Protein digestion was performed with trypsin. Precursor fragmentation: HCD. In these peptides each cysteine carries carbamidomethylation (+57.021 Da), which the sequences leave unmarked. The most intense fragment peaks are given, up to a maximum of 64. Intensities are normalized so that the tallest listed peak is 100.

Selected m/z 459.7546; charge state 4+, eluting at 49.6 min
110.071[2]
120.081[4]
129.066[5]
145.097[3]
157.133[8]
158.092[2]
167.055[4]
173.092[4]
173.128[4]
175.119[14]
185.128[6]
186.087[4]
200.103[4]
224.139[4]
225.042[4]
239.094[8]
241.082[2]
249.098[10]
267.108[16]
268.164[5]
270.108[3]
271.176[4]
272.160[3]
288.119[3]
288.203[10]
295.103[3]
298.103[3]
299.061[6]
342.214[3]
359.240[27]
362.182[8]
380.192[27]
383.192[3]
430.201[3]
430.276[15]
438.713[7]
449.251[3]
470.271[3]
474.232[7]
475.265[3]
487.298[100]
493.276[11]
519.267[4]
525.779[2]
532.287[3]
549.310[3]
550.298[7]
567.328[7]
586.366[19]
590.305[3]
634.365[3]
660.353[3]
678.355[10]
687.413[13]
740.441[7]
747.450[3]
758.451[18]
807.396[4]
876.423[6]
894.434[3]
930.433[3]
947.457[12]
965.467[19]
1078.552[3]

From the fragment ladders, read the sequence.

The precursor ion at m/z 459.7546 carries charge 4+, so its neutral mass is 1834.989 Da.

y ladder, read from the C-terminal end, beginning with water plus a proton (19.018):
y1 175.119: +156.101 = R
y2 288.203: +113.084 = L/I
y3 359.240: +71.037 = A
y4 430.276: +71.036 = A
y5 487.298: +57.022 = G
y6 586.366: +99.068 = V
y7 687.413: +101.047 = T
y8 758.451: +71.038 = A
MH+ minus the last y ion: 1077.55 = an open gap

b ions, from the N-terminus, starting at a proton (1.007):
b2 267.108: +266.101 = a gap, perhaps E + H
b3 380.192: +113.084 = L/I
b4 493.276: +113.084 = L/I
b5 550.298: +57.022 = G
b6 678.355: +128.057 = Q
b7 807.396: +129.041 = E
b8 894.434: +87.038 = S
b9 965.467: +71.033 = A
b10 1078.552: +113.085 = L/I

These singly charged ions give only part of the sequence: [gap 266.101]LLGQESALATVGAALR. L stands for leucine or isoleucine, which have the same mass.

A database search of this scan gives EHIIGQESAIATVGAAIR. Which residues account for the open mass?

- EH: calculated 266.102, observed 266.101
The whole peptide comes to 1834.990 Da, against 1834.989 measured.

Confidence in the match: high
Annotated peaks:
- 175.119: y1
- 288.203: y2
- 359.240: y3
- 430.276: y4
- 487.298: y5
- 586.366: y6
- 687.413: y7
- 758.451: y8
- 267.108: b2
- 380.192: b3
- 493.276: b4
- 550.298: b5
- 678.355: b6
- 807.396: b7
- 894.434: b8
- 965.467: b9
- 1078.552: b10
- 158.092: y1-NH3
- 271.176: y2-NH3
- 342.214: y3-NH3
- 470.271: y5-NH3
- 740.441: y8-H2O
- 249.098: b2-H2O
- 362.182: b3-H2O
- 475.265: b4-H2O
- 532.287: b5-H2O
- 876.423: b8-H2O
- 438.713: b8-H2O++
- 947.457: b9-H2O
- 474.232: b9-H2O++
- 129.066: internal-GA
- 145.097: internal-AT-CO
- 157.133: internal-AI-CO
- 173.092: internal-AT
- 185.128: internal-AI
- 186.087: internal-GQ
- 200.103: internal-GAA
- 270.108: internal-ESA-H2O
- 272.160: internal-SAI
- 288.119: internal-ESA
- 110.071: Imm-H